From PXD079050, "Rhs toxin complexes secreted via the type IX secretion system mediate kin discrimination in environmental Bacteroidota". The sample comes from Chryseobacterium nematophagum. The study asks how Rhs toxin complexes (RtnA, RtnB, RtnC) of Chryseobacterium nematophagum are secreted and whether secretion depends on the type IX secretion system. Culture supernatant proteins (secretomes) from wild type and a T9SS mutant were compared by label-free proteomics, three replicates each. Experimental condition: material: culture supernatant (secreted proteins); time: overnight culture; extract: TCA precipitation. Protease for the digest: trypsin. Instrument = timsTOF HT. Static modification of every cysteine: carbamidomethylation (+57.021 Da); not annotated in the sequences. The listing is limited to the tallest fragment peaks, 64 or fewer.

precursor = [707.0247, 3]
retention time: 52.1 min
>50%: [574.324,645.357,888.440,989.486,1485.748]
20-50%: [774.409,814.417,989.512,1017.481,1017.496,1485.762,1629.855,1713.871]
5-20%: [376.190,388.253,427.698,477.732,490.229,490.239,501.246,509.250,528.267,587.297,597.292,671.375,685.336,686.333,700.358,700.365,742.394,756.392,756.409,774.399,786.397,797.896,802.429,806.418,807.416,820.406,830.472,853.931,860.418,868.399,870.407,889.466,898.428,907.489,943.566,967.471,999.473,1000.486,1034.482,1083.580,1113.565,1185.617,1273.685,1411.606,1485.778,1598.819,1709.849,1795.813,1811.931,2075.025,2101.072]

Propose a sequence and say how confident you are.
#1 LDFNPITDTLTNEAGEQIK, very strong

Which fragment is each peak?
| m/z | ion |
|---|---|
| 376.190 | b3 |
| 388.253 | y3 |
| 490.229 | b4 |
| 528.267 | int(PITDT) |
| 574.324 | y5 |
| 645.357 | y6 |
| 700.365 | b6 |
| 756.392 | y7-H2O |
| 774.399 | y7 |
| 806.418 | y15-H2O²⁺ |
| 888.440 | y8 |
| 898.428 | b8-H2O |
| 989.486 | y9 |
| 999.473 | b9-H2O |
| 1017.496 | b9 |
| 1113.565 | b10-NH3 |
| 1185.617 | y11-H2O |
| 1629.855 | y15 |